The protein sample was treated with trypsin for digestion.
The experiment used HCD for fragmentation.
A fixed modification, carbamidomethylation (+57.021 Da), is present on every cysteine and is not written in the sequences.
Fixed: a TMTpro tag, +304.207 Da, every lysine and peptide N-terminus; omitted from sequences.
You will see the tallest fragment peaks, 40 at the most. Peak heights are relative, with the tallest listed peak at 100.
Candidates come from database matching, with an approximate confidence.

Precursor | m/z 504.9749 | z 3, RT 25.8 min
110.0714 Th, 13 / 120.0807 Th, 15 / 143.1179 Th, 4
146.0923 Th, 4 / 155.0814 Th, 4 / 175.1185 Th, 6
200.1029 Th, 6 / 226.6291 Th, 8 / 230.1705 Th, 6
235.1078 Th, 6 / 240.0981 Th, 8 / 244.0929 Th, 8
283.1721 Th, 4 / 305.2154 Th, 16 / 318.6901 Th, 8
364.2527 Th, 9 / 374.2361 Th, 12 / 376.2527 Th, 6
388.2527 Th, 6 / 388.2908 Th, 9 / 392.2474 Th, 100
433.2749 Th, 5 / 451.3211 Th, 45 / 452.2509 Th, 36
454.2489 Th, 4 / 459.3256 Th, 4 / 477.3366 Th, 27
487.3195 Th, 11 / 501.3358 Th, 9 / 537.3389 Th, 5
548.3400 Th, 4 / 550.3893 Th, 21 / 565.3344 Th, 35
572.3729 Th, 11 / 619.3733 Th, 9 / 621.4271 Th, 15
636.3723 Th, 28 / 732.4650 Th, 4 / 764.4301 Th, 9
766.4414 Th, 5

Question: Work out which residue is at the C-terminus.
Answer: It is lysine (K).

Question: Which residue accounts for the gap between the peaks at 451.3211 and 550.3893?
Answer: Peak-to-peak difference 99.0682; matches valine (V), residue mass 99.0684.

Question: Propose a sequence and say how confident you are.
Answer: M(+15.99)LAQQAVK [99%]

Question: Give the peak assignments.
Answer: 305.2154 -> cleaved tag; 451.3211 -> y1; 452.2509 -> b1; 501.3358 -> b2-CH4SO; 537.3389 -> a2; 550.3893 -> y2; 565.3344 -> b2; 572.3729 -> b3-CH4SO; 621.4271 -> y3; 636.3723 -> b3; 732.4650 -> y4-NH3; 764.4301 -> b4

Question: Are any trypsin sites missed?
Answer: None were missed.

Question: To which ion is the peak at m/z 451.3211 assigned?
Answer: The peak at m/z 451.3211 is assigned to y1, which represents the last residue (K), charge 1+.